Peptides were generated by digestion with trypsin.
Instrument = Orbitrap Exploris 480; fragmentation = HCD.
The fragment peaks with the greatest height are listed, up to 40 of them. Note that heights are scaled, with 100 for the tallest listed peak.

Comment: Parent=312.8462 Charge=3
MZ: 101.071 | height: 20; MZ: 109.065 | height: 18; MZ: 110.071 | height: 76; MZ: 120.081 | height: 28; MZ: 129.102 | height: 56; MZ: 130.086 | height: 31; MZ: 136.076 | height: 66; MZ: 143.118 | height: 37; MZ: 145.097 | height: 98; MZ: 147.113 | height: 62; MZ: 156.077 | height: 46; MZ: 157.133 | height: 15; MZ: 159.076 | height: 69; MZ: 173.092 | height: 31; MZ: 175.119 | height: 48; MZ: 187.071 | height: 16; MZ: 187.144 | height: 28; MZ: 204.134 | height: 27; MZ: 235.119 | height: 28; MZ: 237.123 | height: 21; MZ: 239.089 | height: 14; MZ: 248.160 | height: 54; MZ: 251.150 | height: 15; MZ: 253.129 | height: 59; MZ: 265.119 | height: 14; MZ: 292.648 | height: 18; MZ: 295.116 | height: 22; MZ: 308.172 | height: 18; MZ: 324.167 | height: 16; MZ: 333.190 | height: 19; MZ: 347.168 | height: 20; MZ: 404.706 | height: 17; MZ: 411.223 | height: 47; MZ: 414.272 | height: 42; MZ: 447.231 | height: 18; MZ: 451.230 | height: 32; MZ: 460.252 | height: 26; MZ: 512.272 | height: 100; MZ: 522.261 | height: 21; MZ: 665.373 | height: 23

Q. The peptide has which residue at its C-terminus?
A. It is lysine (K).

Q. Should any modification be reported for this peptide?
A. No modification to report.

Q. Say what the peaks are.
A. 110.07 is Imm-H, 129.10 is y1-H2O+, 130.09 is y1-NH3+, 145.10 is a2+, 147.11 is y1+, 173.09 is b2+, 204.13 is y2+, 253.13 is b5-H2O++, 333.19 is y6++, 414.27 is y4+, 665.37 is y6+

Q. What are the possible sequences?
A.
* TAVNHPLGK [almost certain]

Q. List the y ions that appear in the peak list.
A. y1, y2, y4 and y6.

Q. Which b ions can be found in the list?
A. b2.

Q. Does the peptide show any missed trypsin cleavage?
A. No.